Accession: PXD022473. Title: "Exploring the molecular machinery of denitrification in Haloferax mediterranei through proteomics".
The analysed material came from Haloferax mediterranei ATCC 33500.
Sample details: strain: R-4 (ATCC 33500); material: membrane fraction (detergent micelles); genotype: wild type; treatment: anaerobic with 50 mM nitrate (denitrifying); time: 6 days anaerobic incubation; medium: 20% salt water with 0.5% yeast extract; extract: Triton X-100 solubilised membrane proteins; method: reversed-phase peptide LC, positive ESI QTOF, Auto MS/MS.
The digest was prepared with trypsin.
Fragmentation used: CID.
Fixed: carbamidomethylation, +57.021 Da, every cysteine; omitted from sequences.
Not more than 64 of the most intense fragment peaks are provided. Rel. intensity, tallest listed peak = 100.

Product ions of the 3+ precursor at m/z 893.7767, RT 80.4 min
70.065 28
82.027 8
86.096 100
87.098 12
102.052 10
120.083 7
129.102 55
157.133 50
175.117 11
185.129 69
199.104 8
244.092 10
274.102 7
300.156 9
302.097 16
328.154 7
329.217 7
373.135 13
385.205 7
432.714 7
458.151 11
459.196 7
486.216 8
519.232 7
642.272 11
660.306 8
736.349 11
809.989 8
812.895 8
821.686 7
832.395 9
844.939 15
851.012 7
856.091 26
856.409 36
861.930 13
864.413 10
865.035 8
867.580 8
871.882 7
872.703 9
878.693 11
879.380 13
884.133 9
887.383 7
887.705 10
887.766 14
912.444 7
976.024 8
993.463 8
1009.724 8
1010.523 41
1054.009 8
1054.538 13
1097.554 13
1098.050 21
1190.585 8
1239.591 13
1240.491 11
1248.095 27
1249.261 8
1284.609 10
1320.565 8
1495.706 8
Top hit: IAN(deam)GESSPVTVKPYELEQFGDLER
Conf.: high, 90%
Lower-ranked matches: nothing close
PTMs: deamidation on N3
Chemical formula: C118H183N29O42
Theoretical neutral mass: 2678.3075 Da
Mass error: +0.3 ppm
Matched intensity: 62%
Bond coverage: 11 of 23
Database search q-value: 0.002
Protein: NADH dehydrogenase (nuoB, I3R385)
Protein's organism: Haloferax mediterranei
Neutral mass: 2678.308 Da
Residues whose order the peaks leave open: I1-A2, G4-E5, P8-V9, V11-K12, P13-L16, F19-E23
Peak identities:
70.065,imm(P)
86.096,imm(L/I)
87.098,imm(L/I) isotope
120.083,imm(F)
157.133,a2
175.117,y1
185.129,b2
244.092,int AN(deam)G
274.102,int GES
300.156,b3
302.097,int N(deam)GE
329.217,int TVK
373.135,int AN(deam)GE
385.205,int SPVT
432.714,y7++
486.216,b5
642.272,b7-H2O
736.349,y6
856.409,b9
861.930,y14++
864.413,y7
887.766,prec-H2O+++
993.463,y8
1010.523,y17++
1097.554,y19++
1098.050,y19++ isotope
1190.585,y21++
1239.591,y22-NH3++
1248.095,y22++
1495.706,y12